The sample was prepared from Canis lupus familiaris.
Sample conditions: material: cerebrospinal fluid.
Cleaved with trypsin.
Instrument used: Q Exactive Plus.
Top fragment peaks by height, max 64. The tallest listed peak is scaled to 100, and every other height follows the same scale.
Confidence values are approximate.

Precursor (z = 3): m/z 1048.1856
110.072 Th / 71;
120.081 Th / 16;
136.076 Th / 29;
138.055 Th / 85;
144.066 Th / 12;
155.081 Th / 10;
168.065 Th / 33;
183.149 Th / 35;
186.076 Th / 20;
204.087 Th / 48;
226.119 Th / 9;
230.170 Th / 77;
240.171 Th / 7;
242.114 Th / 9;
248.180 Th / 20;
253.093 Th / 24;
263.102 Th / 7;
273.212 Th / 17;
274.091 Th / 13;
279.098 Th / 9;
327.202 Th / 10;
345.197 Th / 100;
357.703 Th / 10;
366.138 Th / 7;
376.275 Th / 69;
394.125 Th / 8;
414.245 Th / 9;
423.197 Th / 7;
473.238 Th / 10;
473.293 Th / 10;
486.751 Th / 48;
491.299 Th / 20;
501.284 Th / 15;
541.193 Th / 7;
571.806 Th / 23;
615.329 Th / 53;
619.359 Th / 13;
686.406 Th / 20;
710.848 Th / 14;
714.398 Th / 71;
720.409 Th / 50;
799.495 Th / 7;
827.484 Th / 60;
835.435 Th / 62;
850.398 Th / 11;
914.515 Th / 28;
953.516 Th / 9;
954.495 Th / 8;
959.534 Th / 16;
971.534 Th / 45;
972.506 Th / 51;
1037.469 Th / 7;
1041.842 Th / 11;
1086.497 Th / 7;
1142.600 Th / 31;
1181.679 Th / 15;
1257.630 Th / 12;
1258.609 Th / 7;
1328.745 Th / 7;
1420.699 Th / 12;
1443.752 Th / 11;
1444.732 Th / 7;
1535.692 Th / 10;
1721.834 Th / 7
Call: [+229.1629]-N[+0.9840]GVNVISGPIFDYDYDGLHDTQDK[+229.1629] picked at isotope +1 (confidence 90%)
Modifications: a TMT 6/10/11-plex tag on the N-terminus, deamidation on N1 and a TMT 6/10/11-plex tag on K24; Calculated mass: 3140.5344 Da; Source protein: Autotaxin (ENPP2, A0A8C0YTW1); Protein positions: 901-924; Organism: Canis lupus; Residues the ladder does not order: G2-V3, Y13-D14, G17-L18
Assignments: y1 (376.275), y2 (491.299), y3 (619.359), y4 (720.409), y5 (835.435), y6 (972.506), y6++ (486.751), y8 (1142.600), y8++ (571.806), y9 (1257.630), y10 (1420.699), y10++ (710.848), y15++ (1037.469), b1 (345.197), b3 (501.284), b4 (615.329), b5 (714.398), b6 (827.484), b7 (914.515), b8 (971.534), b10 (1181.679), b11 (1328.745), b12 (1443.752), b14 (1721.834), b8-H2O (953.516), b8-NH3 (954.495), a3 (473.293), a5 (686.406), p-H2O+++ (1041.842), internal GP (155.081), internal SGP (242.114), internal HD (253.093), internal FD (263.102), internal DY (279.098), internal NVI (327.202), internal DYD (394.125), internal DGLH (423.197), internal PIFD (473.238), internal FDYD (541.193), Imm-H (110.072), Imm-F (120.081), Imm-Y (136.076), cleaved tag (230.170)